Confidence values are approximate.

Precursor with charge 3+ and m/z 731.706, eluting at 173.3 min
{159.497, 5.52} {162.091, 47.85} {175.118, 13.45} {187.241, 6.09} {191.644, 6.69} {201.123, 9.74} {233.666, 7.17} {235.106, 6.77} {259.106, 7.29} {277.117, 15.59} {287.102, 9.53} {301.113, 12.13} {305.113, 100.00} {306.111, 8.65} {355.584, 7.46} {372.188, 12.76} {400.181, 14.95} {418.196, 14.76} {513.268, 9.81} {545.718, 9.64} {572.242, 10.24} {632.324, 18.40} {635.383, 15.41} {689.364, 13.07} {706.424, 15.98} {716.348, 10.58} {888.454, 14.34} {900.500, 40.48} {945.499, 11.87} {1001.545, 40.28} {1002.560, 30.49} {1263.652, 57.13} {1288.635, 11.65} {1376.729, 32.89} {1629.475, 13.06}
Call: (ac)-FDLGQDVIDFTGHALALYR
Certainty: 99%
Not ruled out: none found
Elemental formula: C101H149N25O30; Bonds covered: 9 of 18; Measured neutral mass: 2192.096 Da
Matched peaks:
a1	162.09
y1	175.12
a2	277.12
b2-H2O	287.10
GQD internal	301.11
b2	305.11
b3-H2O	400.18
b3	418.20
y11 2+	632.32
y5	635.38
y6	706.42
y16 2+	888.45
y8	900.50
y9	1001.55
y11	1263.65
y12	1376.73

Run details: Material from Homo sapiens was analysed. The peptides come from proteins digested with trypsin. The method of fragmentation was HCD.